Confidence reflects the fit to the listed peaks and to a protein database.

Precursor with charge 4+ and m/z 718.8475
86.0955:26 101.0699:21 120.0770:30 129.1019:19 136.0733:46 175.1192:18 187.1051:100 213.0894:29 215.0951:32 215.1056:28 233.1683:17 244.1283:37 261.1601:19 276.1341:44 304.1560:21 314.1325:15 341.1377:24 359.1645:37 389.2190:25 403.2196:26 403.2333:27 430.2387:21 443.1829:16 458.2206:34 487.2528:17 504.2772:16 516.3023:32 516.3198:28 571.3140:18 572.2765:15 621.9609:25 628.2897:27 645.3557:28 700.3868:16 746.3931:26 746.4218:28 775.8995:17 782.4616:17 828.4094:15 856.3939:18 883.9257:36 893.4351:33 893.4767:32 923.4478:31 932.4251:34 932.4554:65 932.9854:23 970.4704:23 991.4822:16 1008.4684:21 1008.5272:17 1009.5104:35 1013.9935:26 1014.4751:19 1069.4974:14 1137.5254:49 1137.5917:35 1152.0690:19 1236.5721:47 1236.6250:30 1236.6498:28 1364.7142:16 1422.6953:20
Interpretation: DVSGVLFQYPDTEGKVEDFTELVER (99%)
Modifications: none
Theoretical neutral mass: 2871.3814 Da
Precursor error: -7.1 ppm
Explained intensity: 57%
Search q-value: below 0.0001
Source protein: Glycine dehydrogenase (decarboxylating), mitochondrial (GLDC, P23378)
Protein positions: 258-282
Protein's organism: Homo sapiens
Precursor neutral mass: 2871.361 Da
Peak assignments: 86.0955 [immonium L/I], 101.0699 [immonium Q], 136.0733 [immonium Y], 175.1192 [y1], 187.1051 [a2], 213.0894 [int. PD], 215.1056 [b2], 244.1283 [int. VSG], 261.1601 [int. LF], 276.1341 [int. FQ], 304.1560 [y2], 389.2190 [int. LFQ], 403.2333 [y3], 458.2206 [b5], 516.3198 [y4], 571.3140 [b6], 621.9609 [y16 3+], 645.3557 [y5], 746.3931 [y6], 775.8995 [y13 2+], 828.4094 [b8-H2O], 883.9257 [y15 2+], 893.4767 [y7], 923.4478 [y16-H2O 2+], 932.4554 [y16 2+], 991.4822 [b9-H2O], 1009.5104 [b9], 1013.9935 [y17 2+], 1069.4974 [y18-NH3 2+], 1137.5254 [y9], 1236.6250 [y10], 1364.7142 [y11]

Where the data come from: The sample analysed here came from Homo sapiens. Conditions of this sample: material: induced pluripotent stem cells; strain: 32R1-P32. Digestion enzyme: trypsin. Instrument: TripleTOF 5600.